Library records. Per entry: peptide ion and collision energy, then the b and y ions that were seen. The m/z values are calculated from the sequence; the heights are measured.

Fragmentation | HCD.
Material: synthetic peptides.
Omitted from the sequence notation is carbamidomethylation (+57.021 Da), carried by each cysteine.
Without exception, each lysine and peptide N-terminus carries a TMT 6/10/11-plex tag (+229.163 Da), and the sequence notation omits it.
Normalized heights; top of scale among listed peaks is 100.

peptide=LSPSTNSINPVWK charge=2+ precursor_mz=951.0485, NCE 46
343.254 ... 100 <b1>, 376.276 ... 61 <y1>, 430.286 ... 85 <b2>, 527.339 ... 3 <b3>, 562.355 ... 60 <y2>,
614.371 ... 20 <b4>, 661.423 ... 6 <y3>, 715.419 ... 17 <b5>, 758.476 ... 25 <y4>, 829.462 ... 28 <b6>,
872.519 ... 6 <y5>, 916.494 ... 24 <b7>, 1029.578 ... 3 <b8>, 1143.621 ... 7 <b9>

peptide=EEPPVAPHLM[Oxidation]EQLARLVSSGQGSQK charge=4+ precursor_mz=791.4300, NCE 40
359.213 ... 22 <b1>, 376.276 ... 47 <y1>, 488.255 ... 95 <b2>, 504.334 ... 11 <y2>, 543.793 ... 20 <b8 2+>,
585.308 ... 64 <b3>, 591.366 ... 9 <y3>, 600.335 ... 7 <b9 2+>, 648.388 ... 24 <y4>, 648.679 ... 2 <b15 3+>,
673.852 ... 3 <b10 2+>, 682.361 ... 4 <b4>, 688.396 ... 3 <y11 2+>, 723.915 ... 4 <y12 2+>, 771.085 ... 7 <y19 3+>,
776.446 ... 6 <y5>, 780.457 ... 12 <y13 2+>, 781.429 ... 64 <b5>, 802.403 ... 6 <b12 2+>, 833.468 ... 13 <y6>,
844.486 ... 15 <y14 2+>, 852.466 ... 100 <b6>, 892.488 ... 5 <y23 3+>, 909.008 ... 14 <y15 2+>, 920.500 ... 8 <y7>,
949.519 ... 3 <b7>, 972.514 ... 7 <b15 2+>, 982.525 ... 12 <y16 2+>, 1039.067 ... 6 <y17 2+>, 1086.578 ... 5 <b8>,
1106.600 ... 7 <y9>, 1107.597 ... 7 <y18 2+>, 1219.684 ... 8 <y10>

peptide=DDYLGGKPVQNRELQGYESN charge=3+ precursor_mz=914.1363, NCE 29
133.061 ... 29 <y1>, 220.093 ... 29 <y2>, 345.197 ... 36 <b1>, 460.224 ... 93 <b2>, 604.340 ... 100 <b7 2+>,
623.287 ... 21 <b3>, 702.400 ... 21 <b9 2+>, 736.371 ... 14 <b4>, 766.430 ... 14 <b10 2+>, 823.451 ... 7 <b11 2+>,
966.023 ... 7 <b13 2+>, 1003.019 ... 7 <y16 2+>, 1022.565 ... 7 <b14 2+>, 1086.594 ... 7 <b15 2+>, 1115.105 ... 7 <b16 2+>,
1141.092 ... 14 <y18 2+>, 1533.729 ... 14 <y13>

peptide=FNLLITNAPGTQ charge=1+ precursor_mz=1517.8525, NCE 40
147.076 ... 3 <y1>, 248.124 ... 2 <y2>, 377.239 ... 30 <b1>, 402.198 ... 4 <y4>, 491.282 ... 100 <b2>,
604.366 ... 74 <b3>, 717.450 ... 51 <b4>, 830.534 ... 14 <b5>, 931.581 ... 3 <b6>, 1045.624 ... 2 <b7>

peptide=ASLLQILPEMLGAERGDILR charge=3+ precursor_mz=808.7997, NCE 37
175.119 ... 64 <y1>, 288.203 ... 7 <y2>, 301.207 ... 19 <b1>, 365.222 ... 20 <y6 2+>, 388.239 ... 24 <b2>,
401.287 ... 61 <y3>, 493.773 ... 8 <y9 2+>, 501.323 ... 39 <b3>, 516.314 ... 7 <y4>, 573.336 ... 12 <y5>,
614.407 ... 39 <b4>, 615.835 ... 17 <y11 2+>, 728.882 ... 31 <y13 2+>, 742.466 ... 100 <b5>, 785.424 ... 17 <y14 2+>,
855.550 ... 47 <b6>, 905.996 ... 15 <y16 2+>, 962.538 ... 17 <y17 2+>, 968.634 ... 31 <b7>, 1012.556 ... 66 <b17 2+>,
1019.080 ... 10 <y18 2+>, 1062.596 ... 22 <y19 2+>, 1069.098 ... 12 <b18 2+>, 1125.640 ... 20 <b19 2+>, 1456.758 ... 10 <y13>